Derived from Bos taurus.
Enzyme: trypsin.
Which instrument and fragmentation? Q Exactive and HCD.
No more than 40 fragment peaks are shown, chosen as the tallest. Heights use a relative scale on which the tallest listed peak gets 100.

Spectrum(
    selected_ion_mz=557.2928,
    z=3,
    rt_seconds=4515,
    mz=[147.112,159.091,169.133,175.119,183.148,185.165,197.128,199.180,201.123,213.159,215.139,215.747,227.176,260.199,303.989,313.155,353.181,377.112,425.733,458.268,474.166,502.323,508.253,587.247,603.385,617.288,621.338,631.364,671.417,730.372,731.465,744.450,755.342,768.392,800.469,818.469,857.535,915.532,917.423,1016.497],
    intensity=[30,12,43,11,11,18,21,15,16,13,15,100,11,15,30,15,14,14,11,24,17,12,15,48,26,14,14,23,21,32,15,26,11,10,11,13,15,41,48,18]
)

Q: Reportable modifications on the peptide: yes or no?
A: Yes, the following: oxidation on M1.

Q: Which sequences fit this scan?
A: M(+15.99)NDPLPAPSQPIVFK
Match probability: 0.99

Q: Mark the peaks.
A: 147.112 is y1; 197.128 is y3²⁺; 353.181 is internal-PAPS; 377.112 is b3; 458.268 is y8²⁺; 474.166 is b4; 587.247 is b5; 603.385 is y5; 755.342 is b7; 800.469 is y7-H2O; 818.469 is y7; 915.532 is y8

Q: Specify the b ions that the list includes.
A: b3, b4, b5 and b7.

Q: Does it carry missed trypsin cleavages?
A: Missed cleavages: none.

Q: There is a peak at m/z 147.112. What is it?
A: Peak m/z 147.112 -> y1: the last residue (K), charge 1+.